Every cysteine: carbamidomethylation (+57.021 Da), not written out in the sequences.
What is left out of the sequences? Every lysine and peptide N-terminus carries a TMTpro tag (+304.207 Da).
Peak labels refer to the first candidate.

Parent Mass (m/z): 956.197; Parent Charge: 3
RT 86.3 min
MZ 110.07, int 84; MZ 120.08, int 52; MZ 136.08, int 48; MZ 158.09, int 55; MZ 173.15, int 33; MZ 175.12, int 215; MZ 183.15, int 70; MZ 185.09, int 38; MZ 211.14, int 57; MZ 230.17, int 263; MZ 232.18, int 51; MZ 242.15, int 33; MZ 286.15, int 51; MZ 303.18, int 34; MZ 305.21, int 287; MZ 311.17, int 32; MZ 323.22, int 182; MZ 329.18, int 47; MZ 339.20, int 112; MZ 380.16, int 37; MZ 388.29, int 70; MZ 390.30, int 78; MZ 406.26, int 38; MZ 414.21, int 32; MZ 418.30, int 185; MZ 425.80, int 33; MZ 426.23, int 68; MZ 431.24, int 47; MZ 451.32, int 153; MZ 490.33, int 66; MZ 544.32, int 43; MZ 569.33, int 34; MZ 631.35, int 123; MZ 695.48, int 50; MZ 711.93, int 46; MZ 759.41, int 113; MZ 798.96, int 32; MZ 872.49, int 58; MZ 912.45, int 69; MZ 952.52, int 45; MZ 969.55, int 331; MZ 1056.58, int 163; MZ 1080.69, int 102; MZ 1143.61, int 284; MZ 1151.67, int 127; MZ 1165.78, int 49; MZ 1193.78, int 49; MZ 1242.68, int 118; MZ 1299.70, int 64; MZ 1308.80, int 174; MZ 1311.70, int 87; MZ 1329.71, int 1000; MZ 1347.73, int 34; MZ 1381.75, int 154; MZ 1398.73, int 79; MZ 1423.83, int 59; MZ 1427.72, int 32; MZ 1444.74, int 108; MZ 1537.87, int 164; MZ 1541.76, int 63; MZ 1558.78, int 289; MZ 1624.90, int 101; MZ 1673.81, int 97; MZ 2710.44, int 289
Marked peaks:
175.12: y1 +R
303.18: y2 +Q
431.24: y3 +Q
544.32: y4 +L
631.35: y5 +S
759.41: y6 +Q
872.49: y7 +L
969.55: y8 +P
1056.58: y9 +S
1143.61: y10 +S
1242.68: y11 +V
1329.71: y12 +S
1444.74: y13 +N[Deamidated]
1558.78: y14 +N
1673.81: y15 +D
418.30: b1 +L
425.80: b2(2+) +K
490.33: b3(2+) +E
1080.69: b4 +T
1193.78: b5 +I
1308.80: b6 +D
711.93: b7(2+) +N
1537.87: b8 +N[Deamidated]
1624.90: b9 +S
158.09: y1-NH3
286.15: y2-NH3
414.21: y3-NH3
952.52: y8-NH3
1311.70: y12-H2O
1427.72: y13-NH3
1541.76: y14-NH3
390.30: a1
1165.78: a5
183.15: int(PL-CO)
185.09: int(SP)
211.14: int(PL)
242.15: int(LQ)
311.17: int(LQS-H2O)
329.18: int(LQS)
339.20: int(PLQ)
426.23: int(SPLQ)
305.21: cleaved tag
Proposed sequence: LKETIDNN[Deamidated]SVSSPLQSLQQR
Certainty: very strong, 99%
Modified residues: deamidation on N8
Elemental formula: C110[13C]14H210N30[15N]4O42
Calculated monoisotopic mass: 2865.5693 Da
Protein match: Eukaryotic translation initiation factor 3 subunit E (Eif3e, P60229)
Protein positions: 192-211
Organism: Mus musculus
Neutral mass: 2865.569 Da
Residues the ladder does not order: none

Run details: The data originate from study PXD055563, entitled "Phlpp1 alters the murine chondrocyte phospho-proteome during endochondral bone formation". The sample comes from Mus musculus. Conditions of this sample: material: chondrocytes; extract: total protein (unenriched); fraction: 08. The digestion used trypsin. Instrument of acquisition: Orbitrap Fusion Lumos.